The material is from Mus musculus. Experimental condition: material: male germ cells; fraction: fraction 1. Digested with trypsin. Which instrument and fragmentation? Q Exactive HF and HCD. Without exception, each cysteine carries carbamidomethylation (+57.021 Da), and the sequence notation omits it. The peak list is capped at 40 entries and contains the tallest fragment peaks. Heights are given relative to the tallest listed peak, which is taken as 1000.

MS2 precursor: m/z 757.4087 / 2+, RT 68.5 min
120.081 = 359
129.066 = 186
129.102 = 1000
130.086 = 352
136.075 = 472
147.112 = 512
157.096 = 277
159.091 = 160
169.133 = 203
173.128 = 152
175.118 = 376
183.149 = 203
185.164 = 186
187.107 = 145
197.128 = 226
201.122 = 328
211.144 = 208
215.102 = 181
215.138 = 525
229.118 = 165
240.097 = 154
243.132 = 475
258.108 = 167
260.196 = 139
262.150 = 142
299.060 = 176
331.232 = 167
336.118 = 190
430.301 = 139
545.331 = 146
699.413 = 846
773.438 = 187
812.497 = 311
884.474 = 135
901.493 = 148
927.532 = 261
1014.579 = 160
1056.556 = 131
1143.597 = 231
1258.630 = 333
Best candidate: LEEQLQDLDVALK (very strong, 99%)
PTMs: none | Formula: C66H112N16O24 | Calculated mass: 1512.8035 Da | Matched intensity: 38% | Backbone bonds with an ion: 9 of 12
Peak assignments:
  129.10 y_1-H2O
  130.09 y_1-NH3
  147.11 y_1
  215.14 a_2
  243.13 b_2
  260.20 y_2
  331.23 y_3
  430.30 y_4
  545.33 y_5
  773.44 y_7
  884.47 y_8-NH3
  901.49 y_8
  1014.58 y_9